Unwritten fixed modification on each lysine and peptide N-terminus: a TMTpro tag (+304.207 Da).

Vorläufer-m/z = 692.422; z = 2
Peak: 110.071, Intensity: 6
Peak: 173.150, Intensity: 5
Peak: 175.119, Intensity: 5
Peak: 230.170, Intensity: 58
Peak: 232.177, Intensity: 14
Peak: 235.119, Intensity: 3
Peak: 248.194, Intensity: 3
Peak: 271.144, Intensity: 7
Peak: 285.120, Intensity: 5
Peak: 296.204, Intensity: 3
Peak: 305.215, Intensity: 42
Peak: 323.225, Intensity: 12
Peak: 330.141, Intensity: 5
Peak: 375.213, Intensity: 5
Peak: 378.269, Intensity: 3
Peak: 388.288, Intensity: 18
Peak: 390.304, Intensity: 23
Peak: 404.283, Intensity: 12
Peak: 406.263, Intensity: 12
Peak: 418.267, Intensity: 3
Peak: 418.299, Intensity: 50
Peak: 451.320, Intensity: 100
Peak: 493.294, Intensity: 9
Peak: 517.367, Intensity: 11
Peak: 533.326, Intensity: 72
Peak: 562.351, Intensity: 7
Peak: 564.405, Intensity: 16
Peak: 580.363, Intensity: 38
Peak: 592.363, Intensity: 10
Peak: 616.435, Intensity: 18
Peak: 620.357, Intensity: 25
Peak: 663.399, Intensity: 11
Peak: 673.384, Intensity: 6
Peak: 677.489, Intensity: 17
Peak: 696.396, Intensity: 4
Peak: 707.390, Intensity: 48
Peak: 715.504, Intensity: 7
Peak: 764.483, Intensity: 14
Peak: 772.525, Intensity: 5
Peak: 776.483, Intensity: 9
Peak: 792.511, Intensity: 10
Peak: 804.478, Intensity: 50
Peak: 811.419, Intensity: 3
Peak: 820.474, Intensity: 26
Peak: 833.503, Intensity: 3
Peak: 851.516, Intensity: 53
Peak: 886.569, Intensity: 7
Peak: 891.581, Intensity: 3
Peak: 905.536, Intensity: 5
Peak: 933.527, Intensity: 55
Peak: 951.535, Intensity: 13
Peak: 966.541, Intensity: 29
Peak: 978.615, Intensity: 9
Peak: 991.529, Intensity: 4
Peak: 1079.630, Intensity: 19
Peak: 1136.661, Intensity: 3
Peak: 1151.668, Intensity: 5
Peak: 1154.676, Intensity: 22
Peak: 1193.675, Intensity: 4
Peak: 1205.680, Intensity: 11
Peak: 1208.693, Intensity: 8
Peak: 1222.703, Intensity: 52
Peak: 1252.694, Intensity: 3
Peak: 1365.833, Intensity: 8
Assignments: {"y1 +K": 451.32, "y2 +E": 580.36, "y4 +AL": 764.48, "y5 +S": 851.52, "y6 +D": 966.54, "b1 +L": 418.30, "b2 +D": 533.33, "b3 +S": 620.36, "b5 +AL": 804.48, "b6 +E": 933.53, "y2-H2O": 562.35, "y5-H2O": 833.50, "b4-H2O": 673.38, "a1": 390.30, "a3": 592.36, "a5": 776.48, "intact tag": 305.22}
Shortlist:
- LDSALEK (0.90)
Molecular formula: C49[13C]14H108N10[15N]4O19
Calculated monoisotopic mass: 1382.8266 Da
Matched intensity: 52%
Bonds covered: 5 of 6
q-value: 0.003
Order not fixed by the main ion series: A4-L5

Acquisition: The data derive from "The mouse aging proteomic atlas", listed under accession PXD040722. The biological material was derived from Mus musculus. Recorded for this sample: strain: C57BL/6J; genotype: wild type; mixed in run: ages 6, 15, 24 and 30 months. The protease here was trypsin. Recorded on Orbitrap Fusion Lumos.